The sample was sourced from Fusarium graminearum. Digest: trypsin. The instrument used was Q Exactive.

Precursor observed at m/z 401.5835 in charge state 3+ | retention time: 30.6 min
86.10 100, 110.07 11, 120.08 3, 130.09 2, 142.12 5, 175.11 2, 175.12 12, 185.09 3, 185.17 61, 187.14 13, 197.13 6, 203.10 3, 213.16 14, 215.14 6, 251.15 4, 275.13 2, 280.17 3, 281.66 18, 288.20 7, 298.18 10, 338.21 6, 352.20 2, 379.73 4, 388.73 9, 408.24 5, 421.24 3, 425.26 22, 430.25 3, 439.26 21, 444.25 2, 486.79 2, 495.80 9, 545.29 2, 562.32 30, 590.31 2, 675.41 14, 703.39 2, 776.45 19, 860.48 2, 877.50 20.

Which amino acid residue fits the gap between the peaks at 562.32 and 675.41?
The gap comes to 113.09. The residue that fits is leucine or isoleucine (L/I), residue mass 113.08.

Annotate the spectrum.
{"175.12": "y1+ +R", "288.20": "y2+ +L", "425.26": "y3+ +H", "562.32": "y4+ +H", "281.66": "y4++", "675.41": "y5+ +L", "338.21": "y5++", "776.45": "y6+ +T", "388.73": "y6++", "877.50": "y7+ +T", "439.26": "y7++", "495.80": "y8++ +I", "213.16": "b2+ +LV", "408.24": "y3-NH3+", "379.73": "y6-H2O++", "430.25": "y7-H2O++", "486.79": "y8-H2O++", "185.17": "a2+", "175.11": "internal TT-CO", "185.09": "internal TT-H2O", "187.14": "internal IT-CO", "197.13": "internal IT-H2O", "203.10": "internal TT", "215.14": "internal IT", "251.15": "internal LH", "275.13": "internal HH", "352.20": "internal TLH", "86.10": "Imm-L/I", "110.07": "Imm-H"}

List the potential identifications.
LVITTLHHLR
ID confidence: high, 99%

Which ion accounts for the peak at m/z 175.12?
m/z 175.12: y1+, the last residue (R), charge 1+.